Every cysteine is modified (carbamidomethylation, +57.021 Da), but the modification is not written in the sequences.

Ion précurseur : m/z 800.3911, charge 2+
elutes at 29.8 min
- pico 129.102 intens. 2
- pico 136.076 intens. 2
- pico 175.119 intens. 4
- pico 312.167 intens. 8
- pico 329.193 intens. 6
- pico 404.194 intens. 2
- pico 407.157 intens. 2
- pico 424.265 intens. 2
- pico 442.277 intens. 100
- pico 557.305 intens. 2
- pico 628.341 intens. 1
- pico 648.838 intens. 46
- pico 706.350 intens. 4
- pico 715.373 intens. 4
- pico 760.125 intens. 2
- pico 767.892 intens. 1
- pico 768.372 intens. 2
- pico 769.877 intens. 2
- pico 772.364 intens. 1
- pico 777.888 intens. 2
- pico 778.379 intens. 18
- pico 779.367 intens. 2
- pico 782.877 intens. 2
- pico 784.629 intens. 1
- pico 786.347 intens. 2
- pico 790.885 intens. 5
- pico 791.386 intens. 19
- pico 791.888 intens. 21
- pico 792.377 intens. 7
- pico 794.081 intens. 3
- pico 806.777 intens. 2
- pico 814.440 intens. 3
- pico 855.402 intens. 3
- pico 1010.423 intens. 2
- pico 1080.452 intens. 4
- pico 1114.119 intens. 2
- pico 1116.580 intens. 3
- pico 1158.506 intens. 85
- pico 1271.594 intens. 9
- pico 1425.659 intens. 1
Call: TSDYYRVSADLPGR - 0.99
Formula: C69H106N20O24; Precursor error: -0.8 ppm; Matched intensity: 83%; Bonds covered: 9 of 13; Precursor neutral mass: 1598.768 Da; Order taken from the database: T1-S2, Y4-R6, P12-G13
What each peak is: 175.119 -> y1 | 329.193 -> y3 | 442.277 -> y4 | 557.305 -> y5 | 628.341 -> y6 | 715.373 -> y7 | 814.440 -> y8 | 648.838 -> y11(2+) | 706.350 -> y12(2+) | 786.347 -> b6 | 1158.506 -> b10 | 1271.594 -> b11 | 1425.659 -> b13 | 312.167 -> y3-NH3 | 424.265 -> y4-H2O | 1116.580 -> y10-NH3 | 791.386 -> precursor-H2O(2+) | 136.076 -> imm(Y) | 791.888 -> precursor-H2O(2+) isotope

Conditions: Recorded for this sample: run type: standard. Fragmentation by HCD. Material: synthetic peptides.